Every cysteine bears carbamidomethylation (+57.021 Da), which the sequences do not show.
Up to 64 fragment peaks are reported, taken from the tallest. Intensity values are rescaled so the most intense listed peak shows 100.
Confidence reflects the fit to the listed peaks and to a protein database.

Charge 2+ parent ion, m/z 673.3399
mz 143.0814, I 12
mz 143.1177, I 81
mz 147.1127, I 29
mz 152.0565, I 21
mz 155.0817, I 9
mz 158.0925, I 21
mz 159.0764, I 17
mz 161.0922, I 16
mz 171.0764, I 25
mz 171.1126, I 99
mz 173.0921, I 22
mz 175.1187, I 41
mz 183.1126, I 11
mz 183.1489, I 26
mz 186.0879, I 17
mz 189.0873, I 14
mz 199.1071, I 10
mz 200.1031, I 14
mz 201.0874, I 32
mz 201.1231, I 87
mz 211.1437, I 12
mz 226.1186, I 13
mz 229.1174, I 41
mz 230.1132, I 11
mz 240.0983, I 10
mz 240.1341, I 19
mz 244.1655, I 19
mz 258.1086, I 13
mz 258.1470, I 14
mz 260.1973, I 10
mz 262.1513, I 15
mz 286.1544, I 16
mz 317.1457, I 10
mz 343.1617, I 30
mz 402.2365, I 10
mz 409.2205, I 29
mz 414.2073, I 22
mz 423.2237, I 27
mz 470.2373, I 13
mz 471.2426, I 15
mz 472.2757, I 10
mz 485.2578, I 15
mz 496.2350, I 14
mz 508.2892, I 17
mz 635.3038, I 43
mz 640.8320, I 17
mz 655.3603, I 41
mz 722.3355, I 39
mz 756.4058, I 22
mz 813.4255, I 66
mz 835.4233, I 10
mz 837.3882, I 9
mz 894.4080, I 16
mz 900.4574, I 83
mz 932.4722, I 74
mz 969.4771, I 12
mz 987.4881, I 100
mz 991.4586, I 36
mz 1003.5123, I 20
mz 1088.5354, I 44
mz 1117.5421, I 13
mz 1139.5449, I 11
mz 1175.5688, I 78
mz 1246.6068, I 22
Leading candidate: VASTSSGTFVFSR, probability 99%
PTMs: none | Theoretical neutral mass: 1344.6674 Da | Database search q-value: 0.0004 | Source protein: Outer-membrane lipoprotein carrier protein (lolA, Q1LQK4) | Position in protein: 61-73 | Taxon: Cupriavidus metallidurans | Observed mass: 1344.665 Da | Stretches of unproven order: none
Assigned peaks:
| m/z | ion |
|---|---|
| 175.1187 | y1 |
| 262.1513 | y2 |
| 409.2205 | y3 |
| 508.2892 | y4 |
| 655.3603 | y5 |
| 756.4058 | y6 |
| 813.4255 | y7 |
| 900.4574 | y8 |
| 987.4881 | y9 |
| 1088.5354 | y10 |
| 1175.5688 | y11 |
| 1246.6068 | y12 |
| 171.1126 | b2 |
| 258.1470 | b3 |
| 158.0925 | y1-NH3 |
| 969.4771 | y9-H2O |
| 240.1341 | b3-H2O |
| 143.1177 | a2 |
| 159.0764 | internal-AS |
| 161.0922 | internal-ST-CO |
| 171.0764 | internal-ST-H2O |
| 189.0873 | internal-ST |

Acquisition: Origin (species): Cupriavidus metallidurans CH34. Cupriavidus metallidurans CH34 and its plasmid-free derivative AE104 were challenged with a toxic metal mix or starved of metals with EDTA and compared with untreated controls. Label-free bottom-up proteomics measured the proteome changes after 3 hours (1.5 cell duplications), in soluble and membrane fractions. Experimental condition: medium: Tris-buffered mineral salt medium with sodium gluconate. The proteins had been digested by trypsin. Instrument used: Orbitrap Exploris 480. Fragmentation used: HCD.